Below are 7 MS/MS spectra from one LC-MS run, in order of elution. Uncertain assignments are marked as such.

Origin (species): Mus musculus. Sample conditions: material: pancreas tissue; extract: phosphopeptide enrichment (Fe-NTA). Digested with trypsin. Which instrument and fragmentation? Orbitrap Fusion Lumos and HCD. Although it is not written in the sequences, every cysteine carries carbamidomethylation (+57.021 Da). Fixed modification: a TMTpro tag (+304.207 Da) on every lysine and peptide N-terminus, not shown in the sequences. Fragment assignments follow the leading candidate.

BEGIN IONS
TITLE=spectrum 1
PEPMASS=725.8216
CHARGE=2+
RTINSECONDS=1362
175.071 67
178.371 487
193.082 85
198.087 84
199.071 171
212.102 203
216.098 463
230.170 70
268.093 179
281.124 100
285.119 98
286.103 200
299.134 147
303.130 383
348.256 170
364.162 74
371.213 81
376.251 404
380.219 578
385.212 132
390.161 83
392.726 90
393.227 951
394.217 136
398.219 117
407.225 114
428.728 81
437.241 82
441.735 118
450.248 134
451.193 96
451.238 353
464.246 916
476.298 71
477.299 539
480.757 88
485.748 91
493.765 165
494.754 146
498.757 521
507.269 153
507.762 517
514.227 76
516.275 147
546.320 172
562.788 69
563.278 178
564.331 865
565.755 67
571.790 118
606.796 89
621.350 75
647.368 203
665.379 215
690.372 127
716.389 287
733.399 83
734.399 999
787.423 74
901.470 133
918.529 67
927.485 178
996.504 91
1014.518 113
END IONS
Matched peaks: 193.082 (y2+ +SS), 376.251 (b1+ +A), 477.299 (b2+ +T), 564.331 (b3+ +S), 665.379 (b4+ +T), 175.071 (y2-H2O+), 303.130 (y3-H2O+), 390.161 (y4-H2O+), 546.320 (b3-H2O+), 647.368 (b4-H2O+), 734.399 (b5-H3PO4+), 348.256 (a1+), 281.124 (internal PNS-H2O), 299.134 (internal PNS), 514.227 (internal PNSQS)
Possible sequences:
  ATSTS[Phospho]PNSQSS (likely)
  ATSTSPNS[Phospho]QSS (long shot)
Positional isomers that this scan does not fully resolve.

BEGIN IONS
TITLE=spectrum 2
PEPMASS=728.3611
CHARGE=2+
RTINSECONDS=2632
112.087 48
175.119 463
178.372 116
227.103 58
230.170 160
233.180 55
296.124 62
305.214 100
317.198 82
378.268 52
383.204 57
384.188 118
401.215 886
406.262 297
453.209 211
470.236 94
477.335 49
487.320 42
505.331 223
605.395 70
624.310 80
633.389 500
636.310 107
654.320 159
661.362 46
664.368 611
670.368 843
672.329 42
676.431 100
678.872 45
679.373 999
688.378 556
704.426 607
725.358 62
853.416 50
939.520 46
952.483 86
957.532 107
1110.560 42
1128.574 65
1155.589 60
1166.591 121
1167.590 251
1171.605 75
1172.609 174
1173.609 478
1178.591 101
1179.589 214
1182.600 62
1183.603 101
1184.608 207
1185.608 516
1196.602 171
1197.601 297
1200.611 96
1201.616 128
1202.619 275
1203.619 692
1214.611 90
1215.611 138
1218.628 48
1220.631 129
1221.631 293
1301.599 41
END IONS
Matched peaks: 175.119 (y1+ +R), 401.215 (y3+ +PE), 406.262 (b1+ +T), 505.331 (b2+ +V), 633.389 (b3+ +Q), 704.426 (b4+ +A), 383.204 (y3-H2O+), 384.188 (y3-NH3+), 470.236 (y4-H3PO4+), 654.320 (y6-H3PO4+), 725.358 (y7-H3PO4+), 853.416 (y8-H3PO4+), 952.483 (y9-H3PO4+), 487.320 (b2-H2O+), 957.532 (b7-H3PO4+), 378.268 (a1+), 477.335 (a2+), 605.395 (a3+), 676.431 (a4+), 679.373 (parent-H3PO4++), 112.087 (R-NH3 immonium), 305.214 (whole tag)
Possible sequences:
  TVQAPSS[Phospho]PER (very likely)

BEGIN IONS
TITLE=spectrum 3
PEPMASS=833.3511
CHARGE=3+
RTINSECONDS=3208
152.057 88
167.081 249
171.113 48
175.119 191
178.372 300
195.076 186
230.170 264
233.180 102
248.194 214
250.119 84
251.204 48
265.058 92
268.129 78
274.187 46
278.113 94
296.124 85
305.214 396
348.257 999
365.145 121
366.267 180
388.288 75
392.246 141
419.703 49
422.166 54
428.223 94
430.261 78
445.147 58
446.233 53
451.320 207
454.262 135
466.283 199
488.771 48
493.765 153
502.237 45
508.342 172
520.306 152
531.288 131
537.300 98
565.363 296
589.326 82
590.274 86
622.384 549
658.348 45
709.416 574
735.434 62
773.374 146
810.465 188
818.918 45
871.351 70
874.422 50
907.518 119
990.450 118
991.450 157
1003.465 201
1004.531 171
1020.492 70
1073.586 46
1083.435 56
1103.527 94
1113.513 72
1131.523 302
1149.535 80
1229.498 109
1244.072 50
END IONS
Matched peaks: 451.320 (y1+ +K), 508.342 (y2+ +G), 565.363 (y3+ +G), 622.384 (y4+ +G), 709.416 (y5+ +S), 810.465 (y6+ +T), 907.518 (y7+ +P), 454.262 (y7++), 392.246 (b1+ +S), 520.306 (b2+ +Q), 488.771 (y8-H3PO4++), 1073.586 (y9-H3PO4+), 537.300 (y9-H3PO4++), 589.326 (b3-H3PO4+), 871.351 (b5-H3PO4+), 1229.498 (b8-H3PO4+), 305.214 (whole tag)
Possible sequences:
  SQS[Phospho]S[Phospho]DTEQPS[Phospho]PTSGGGK (likely)
  SQS[Phospho]SDT[Phospho]EQPS[Phospho]PTSGGGK (long shot)
  SQSS[Phospho]DT[Phospho]EQPS[Phospho]PTSGGGK (long shot)
Positional isomers that this scan does not fully resolve.

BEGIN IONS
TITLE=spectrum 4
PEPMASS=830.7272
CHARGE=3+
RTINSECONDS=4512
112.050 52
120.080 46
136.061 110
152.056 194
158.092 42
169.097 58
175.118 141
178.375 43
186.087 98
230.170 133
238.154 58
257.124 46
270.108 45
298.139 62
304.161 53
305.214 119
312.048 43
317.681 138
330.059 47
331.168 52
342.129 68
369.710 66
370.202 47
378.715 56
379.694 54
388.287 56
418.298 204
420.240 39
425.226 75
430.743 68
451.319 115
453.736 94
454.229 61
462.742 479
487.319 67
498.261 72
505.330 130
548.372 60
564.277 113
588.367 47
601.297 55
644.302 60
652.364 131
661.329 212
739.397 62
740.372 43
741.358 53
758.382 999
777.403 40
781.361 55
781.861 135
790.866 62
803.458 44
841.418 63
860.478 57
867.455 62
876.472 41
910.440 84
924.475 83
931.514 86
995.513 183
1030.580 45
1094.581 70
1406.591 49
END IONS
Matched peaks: 175.118 (y1+ +R), 304.161 (y2+ +E), 564.277 (y4+ +PY), 661.329 (y5+ +P), 331.168 (y5++), 758.382 (y6+ +P), 379.694 (y6++), 418.298 (b1+ +L), 505.330 (b2+ +S), 652.364 (b3+ +M[Oxidation]), 739.397 (b4+ +S), 867.455 (b5+ +Q), 924.475 (b6+ +G), 995.513 (b7+ +A), 1094.581 (b8+ +V), 158.092 (y1-NH3+), 644.302 (y5-NH3+), 740.372 (y6-H2O+), 741.358 (y6-NH3+), 841.418 (y7-H3PO4+), 487.319 (b2-H2O+), 588.367 (b3-CH4SO+), 803.458 (b5-CH4SO+), 860.478 (b6-CH4SO+), 931.514 (b7-CH4SO+), 1030.580 (b8-CH4SO+), 186.087 (internal QG), 257.124 (internal QGA), 305.214 (whole tag)
Possible sequences:
  LSM[Oxidation]SQGAVANANST[Phospho]PPPYER (very likely)
  LSM[Oxidation]SQGAVANANS[Phospho]TPPPYER (long shot)
Positional isomers that this scan does not fully resolve.

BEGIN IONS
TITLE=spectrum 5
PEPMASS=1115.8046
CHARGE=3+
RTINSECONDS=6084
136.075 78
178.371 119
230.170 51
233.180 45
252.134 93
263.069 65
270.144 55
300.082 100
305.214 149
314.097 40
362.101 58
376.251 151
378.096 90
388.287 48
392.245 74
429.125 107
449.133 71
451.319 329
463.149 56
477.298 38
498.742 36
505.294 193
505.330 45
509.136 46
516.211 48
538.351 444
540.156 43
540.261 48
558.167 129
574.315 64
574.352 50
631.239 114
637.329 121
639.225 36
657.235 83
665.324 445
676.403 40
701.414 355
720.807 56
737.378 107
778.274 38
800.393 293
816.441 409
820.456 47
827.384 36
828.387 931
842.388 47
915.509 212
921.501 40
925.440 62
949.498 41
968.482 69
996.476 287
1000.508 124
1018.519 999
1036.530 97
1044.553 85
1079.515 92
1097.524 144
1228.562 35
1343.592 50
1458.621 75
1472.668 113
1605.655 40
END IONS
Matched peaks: 451.319 (y1+ +K), 538.351 (y2+ +S), 701.414 (y3+ +Y), 816.441 (y4+ +D), 915.509 (y5+ +V), 1044.553 (y6+ +E), 376.251 (b1+ +A), 505.294 (b2+ +E), 665.324 (b3+ +C), 828.387 (b4+ +Y), 925.440 (b5+ +P), 996.476 (b6+ +A), 1097.524 (b7+ +T), 1228.562 (b8+ +M), 1343.592 (b9+ +D), 1458.621 (b10+ +D), 1605.655 (b11+ +M[Oxidation]), 1472.668 (y10-H3PO4+), 1079.515 (b7-H2O+), 477.298 (a2+), 637.329 (a3+), 800.393 (a4+), 968.482 (a6+), 252.134 (internal PAT-H2O), 263.069 (internal DM[Oxidation]), 270.144 (internal PAT), 362.101 (internal MDD), 378.096 (internal DDM[Oxidation]), 449.133 (internal DDM[Oxidation]A), 463.149 (internal TMDD), 509.136 (internal MDDM[Oxidation]), 516.211 (internal PATMD), 631.239 (internal PATMDD), 136.075 (Y immonium), 305.214 (whole tag)
Possible sequences:
  AECYPATMDDM[Oxidation]AVDS[Phospho]DEEVDYSK (near certain)

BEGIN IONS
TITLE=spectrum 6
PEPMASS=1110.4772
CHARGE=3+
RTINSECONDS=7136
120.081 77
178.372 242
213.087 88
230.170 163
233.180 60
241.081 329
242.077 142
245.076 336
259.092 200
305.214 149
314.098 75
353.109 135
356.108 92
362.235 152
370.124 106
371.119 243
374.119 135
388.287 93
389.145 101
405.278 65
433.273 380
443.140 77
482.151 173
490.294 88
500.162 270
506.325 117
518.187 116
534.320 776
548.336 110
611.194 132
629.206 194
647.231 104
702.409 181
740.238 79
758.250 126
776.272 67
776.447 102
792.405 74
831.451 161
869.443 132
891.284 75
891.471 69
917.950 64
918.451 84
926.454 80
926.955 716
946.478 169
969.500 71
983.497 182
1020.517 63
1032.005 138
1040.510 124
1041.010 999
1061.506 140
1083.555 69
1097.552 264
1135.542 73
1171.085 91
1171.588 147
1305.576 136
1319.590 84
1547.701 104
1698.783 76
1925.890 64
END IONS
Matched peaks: 362.235 (b1+ +G), 433.273 (b2+ +A), 534.320 (b3+ +T), 702.409 (b5+ +PA), 831.451 (b6+ +E), 946.478 (b7+ +D), 1061.506 (b8+ +D), 1305.576 (b10+ +ED), 869.443 (b11++ +K), 926.955 (b12++ +D), 983.497 (b13++ +I), 1041.010 (b14++ +D), 1097.552 (b15++ +L), 1171.085 (b16++ +F), 245.076 (y2-H2O+), 374.119 (y3-H2O+), 891.284 (y8-H3PO4+), 917.950 (b12-H2O++), 1032.005 (b14-H2O++), 405.278 (a2+), 506.325 (a3+), 241.081 (internal EE-H2O), 259.092 (internal EE), 548.336 (internal DK), 776.447 (internal DKDI), 792.405 (internal DEDK), 120.081 (F immonium), 305.214 (whole tag), 918.451 (b12-H2O++ isotope), 1171.588 (b16++ isotope)
Possible sequences:
  GATPAEDDEDKDIDLFGS[Phospho]DEEEED (near certain)

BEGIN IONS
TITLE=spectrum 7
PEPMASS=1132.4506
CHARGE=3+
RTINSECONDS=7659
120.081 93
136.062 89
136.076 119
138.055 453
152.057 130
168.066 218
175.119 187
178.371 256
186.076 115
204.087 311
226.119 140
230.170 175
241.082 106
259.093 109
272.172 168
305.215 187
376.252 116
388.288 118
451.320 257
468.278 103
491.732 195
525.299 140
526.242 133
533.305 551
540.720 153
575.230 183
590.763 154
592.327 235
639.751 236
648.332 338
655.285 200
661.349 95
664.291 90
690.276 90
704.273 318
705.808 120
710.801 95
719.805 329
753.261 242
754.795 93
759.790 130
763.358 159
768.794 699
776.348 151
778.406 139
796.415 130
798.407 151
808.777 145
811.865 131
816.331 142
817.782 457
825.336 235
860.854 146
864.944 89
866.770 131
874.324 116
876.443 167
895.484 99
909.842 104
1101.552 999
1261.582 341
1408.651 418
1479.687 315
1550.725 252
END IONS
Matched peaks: 175.119 (y1+ +R), 533.305 (y5+), 648.332 (y6+ +D), 763.358 (y7+ +D), 876.443 (y8+ +L), 1101.552 (y10+ +PQ), 1261.582 (y11+ +C), 1408.651 (y12+ +F), 1479.687 (y13+ +A), 1550.725 (y14+ +A), 376.252 (b1+ +A), 592.327 (b3+ +TD), 866.770 (b11++), 661.349 (b4-H3PO4+), 798.407 (b5-H3PO4+), 540.720 (b7-H3PO4++), 753.261 (b10-H3PO4++), 817.782 (b11-H3PO4++), 874.324 (b12-H3PO4++), 909.842 (b13-H3PO4++), 226.119 (internal PQ), 241.082 (internal EE-H2O), 259.093 (internal EE), 120.081 (F immonium), 305.215 (whole tag)
Possible sequences:
  ATDS[Phospho]HS[Phospho]DS[Phospho]EEELAAFCPQLDDSTVAR (near certain)